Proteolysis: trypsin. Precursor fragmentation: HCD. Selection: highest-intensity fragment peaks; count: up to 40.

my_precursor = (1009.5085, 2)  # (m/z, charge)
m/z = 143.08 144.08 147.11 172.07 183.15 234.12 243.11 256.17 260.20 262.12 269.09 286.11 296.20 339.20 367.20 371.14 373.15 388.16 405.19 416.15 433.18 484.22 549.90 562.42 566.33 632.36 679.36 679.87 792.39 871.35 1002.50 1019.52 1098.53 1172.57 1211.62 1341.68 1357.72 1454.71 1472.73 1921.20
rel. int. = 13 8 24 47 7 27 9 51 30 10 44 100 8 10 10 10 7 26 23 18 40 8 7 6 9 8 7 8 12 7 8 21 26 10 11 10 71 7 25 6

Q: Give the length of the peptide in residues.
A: A total of 16 residues.

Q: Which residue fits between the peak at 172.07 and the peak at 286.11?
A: Between the peaks lies a gap of 114.04, matching asparagine (N), for which the residue mass is 114.04.

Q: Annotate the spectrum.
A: 147.11 y1 +K | 260.20 y2 +L | 632.36 y5 +EKD | 792.39 y6 +C(cam) | 1019.52 y8 +NL | 1357.72 y11 +PLQ | 679.36 y11(2+) | 1472.73 y12 +D | 172.07 b1 +(carb)-Q | 286.11 b2 +N | 433.18 b3 +F | 269.09 b2-NH3 | 416.15 b3-NH3 | 144.08 a1 | 405.19 a3 | 234.12 int(NF-CO) | 243.11 int(QN) | 262.12 int(NF) | 339.20 int(PLQ) | 388.16 int(NLC(cam)) | 566.33 int(PLQNL)

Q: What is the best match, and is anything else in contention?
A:
  (carb)-QNFIDPLQNLC(cam)EKDLK - 99%

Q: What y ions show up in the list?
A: y1, y2, y5, y6, y8, y11 and y12.

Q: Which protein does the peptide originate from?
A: Endophilin-A2 (SH3GL1, Q99961), residues 137 to 152.

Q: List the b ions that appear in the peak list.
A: b1, b2 and b3.

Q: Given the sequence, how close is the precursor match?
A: Error +4.2 ppm vs. calculated m/z 1009.5042.